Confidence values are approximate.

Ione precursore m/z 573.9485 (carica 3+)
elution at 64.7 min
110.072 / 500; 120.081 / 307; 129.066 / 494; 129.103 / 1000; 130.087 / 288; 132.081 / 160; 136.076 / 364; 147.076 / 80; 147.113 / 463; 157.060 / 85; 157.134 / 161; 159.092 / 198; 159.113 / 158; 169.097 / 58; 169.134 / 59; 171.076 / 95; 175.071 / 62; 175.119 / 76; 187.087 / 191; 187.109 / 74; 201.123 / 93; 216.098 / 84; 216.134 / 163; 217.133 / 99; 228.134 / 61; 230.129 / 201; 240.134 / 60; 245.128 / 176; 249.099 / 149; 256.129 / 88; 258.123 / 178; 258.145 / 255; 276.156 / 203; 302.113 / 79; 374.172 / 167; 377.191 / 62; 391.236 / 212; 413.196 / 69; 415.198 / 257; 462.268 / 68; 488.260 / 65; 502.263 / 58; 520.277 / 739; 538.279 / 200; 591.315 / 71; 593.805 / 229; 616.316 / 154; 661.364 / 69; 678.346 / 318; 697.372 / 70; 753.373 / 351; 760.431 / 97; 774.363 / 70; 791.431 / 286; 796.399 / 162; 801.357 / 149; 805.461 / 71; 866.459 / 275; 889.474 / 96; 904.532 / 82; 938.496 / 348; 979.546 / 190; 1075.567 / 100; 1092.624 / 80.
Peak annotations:
y1 +K 147.11
y2 +E 276.16
y4 +PF 520.28
y5 +A 591.32
y6 +S 678.35
y7 +L 791.43
y8 +F 938.50
y9 +H 1075.57
y9 2+ 538.28
y14 2+ 796.40
b2 +GA 129.07
b3 +S 216.10
y1-H2O 129.10
y1-NH3 130.09
y2-H2O 258.15
y4-H2O 502.26
y10-NH3 2+ 593.81
int SS-CO 147.08
int SS-H2O 157.06
int SV-CO 159.11
int AP 169.10
int SS 175.07
int SV 187.11
int LS 201.12
int PF-CO 217.13
int PF 245.13
int SAP 256.13
int PFE 374.17
int QHF 413.20
immonium H 110.07
immonium F 120.08
Assignment: GASSVDQHFLSAPFEK
How sure: 99%
Mods: none; Formula: C77H114N20O25; Theoretical neutral mass: 1718.8264 Da; Backbone bonds with an ion: 10 of 15; Precursor neutral mass: 1718.824 Da

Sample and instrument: Sample: Solanum lycopersicum. Recorded for this sample: strain: Micro-Tom; material: stamens from 10 mm floral buds. Digest: trypsin. The instrument was Q Exactive.